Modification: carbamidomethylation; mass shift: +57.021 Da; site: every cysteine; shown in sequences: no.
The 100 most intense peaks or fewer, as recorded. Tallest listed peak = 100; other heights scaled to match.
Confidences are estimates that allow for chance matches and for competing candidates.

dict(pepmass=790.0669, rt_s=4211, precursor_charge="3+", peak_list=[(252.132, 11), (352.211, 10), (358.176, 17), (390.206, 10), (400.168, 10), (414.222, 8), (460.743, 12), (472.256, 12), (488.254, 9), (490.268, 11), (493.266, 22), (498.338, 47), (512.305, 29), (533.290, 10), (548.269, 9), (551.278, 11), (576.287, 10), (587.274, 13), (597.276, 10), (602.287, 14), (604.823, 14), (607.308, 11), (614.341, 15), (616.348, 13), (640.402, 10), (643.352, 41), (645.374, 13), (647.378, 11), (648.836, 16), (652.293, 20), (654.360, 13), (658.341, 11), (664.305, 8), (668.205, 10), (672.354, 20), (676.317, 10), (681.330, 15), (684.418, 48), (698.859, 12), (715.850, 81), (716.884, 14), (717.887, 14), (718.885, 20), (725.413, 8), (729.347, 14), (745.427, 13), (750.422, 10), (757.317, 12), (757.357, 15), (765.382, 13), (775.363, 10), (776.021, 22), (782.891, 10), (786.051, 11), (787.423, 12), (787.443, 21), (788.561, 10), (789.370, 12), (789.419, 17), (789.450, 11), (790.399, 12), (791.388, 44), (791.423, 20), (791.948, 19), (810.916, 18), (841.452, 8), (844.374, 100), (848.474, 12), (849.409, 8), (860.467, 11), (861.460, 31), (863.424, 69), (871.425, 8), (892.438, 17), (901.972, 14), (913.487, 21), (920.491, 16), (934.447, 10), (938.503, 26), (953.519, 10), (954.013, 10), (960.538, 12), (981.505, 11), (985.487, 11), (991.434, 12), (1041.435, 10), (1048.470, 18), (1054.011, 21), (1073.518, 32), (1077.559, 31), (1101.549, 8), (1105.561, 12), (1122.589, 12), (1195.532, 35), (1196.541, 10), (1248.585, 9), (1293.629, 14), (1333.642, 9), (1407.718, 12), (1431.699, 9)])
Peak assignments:
498.34	y(4)
684.42	y(5)
913.49	y(8)
1073.52	y(9)
1333.64	y(11)
715.85	y(12)^2
863.42	y(15)^2
985.49	y(17)^2
512.31	b(5)
643.35	b(6)
938.50	b(9)
757.36	y(13)-H2O^2
920.49	b(9)-H2O
358.18	int(PIM[Oxidation])
Peptide: TPSLLMPPTPIM[Oxidation]CGGDWPLLR
Est. probability: 90%
Other possibilities: none found
Molecular formula: C106H170N26O29S3; Mass error: -0.0 ppm; Intensity explained: 27%; Neutral mass: 2367.179 Da; Residues the ladder does not order: T1-L4, P7-T9, I11-M12, G14-D16, P18-R21

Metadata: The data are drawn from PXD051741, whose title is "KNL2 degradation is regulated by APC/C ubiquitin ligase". The sample material stems from Arabidopsis thaliana. The sample: extract: IgG bead affinity purification, in-gel tryptic digest. Protease used: trypsin. Source instrument: maXis.